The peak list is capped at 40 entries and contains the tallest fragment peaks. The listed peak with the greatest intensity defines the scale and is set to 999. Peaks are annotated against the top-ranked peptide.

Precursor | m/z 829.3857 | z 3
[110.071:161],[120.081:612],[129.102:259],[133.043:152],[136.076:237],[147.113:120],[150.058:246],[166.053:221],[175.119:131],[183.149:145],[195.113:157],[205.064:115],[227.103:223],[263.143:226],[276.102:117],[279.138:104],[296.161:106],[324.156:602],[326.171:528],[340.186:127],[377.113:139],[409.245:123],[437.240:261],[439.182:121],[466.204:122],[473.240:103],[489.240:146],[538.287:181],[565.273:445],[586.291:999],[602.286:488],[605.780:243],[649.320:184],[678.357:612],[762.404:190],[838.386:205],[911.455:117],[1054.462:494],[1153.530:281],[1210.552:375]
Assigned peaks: 150.058 y1 +M | 263.143 y2 +L | 489.240 y4 +PE | 586.291 y5 +P | 911.455 y8 +PLD | 466.204 b5 | 565.273 b6 +V | 678.357 b7 +I | 838.386 b8 +C(cam) | 1054.462 b10 +TD | 1153.530 b11 +V | 1210.552 b12 +G | 605.780 b12++ | 195.113 int(PP) | 205.064 int(GM(ox)) | 227.103 int(PE) | 276.102 int(GM(ox)A) | 324.156 int(PPE) | 326.171 int(PLD) | 340.186 int(PEL) | 377.113 int(C(cam)TD) | 437.240 int(PPEL) | 439.182 int(DPPE) | 473.240 int(FPLD) | 649.320 int(PLDPPE) | 110.071 imm(H) | 120.081 imm(F) | 133.043 imm(C(cam))
Possible sequences:
1) HAGAEVIC(cam)TDVGM(ox)AFPLDPPELM [firm]
PTMs: carbamidomethylation on C8 and oxidation on M13
Calculated monoisotopic mass: 2485.1328 Da
Error: +1.0 ppm
Explained intensity: 78%
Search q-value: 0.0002
Neutral mass: 2485.135 Da
Residues the ladder does not order: H1-E5, T9-D10, M13-F15, P16-D18, P20-E21

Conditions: Protein cleavage by trypsin. Mass spectrometer Orbitrap Exploris 480, fragmentation HCD.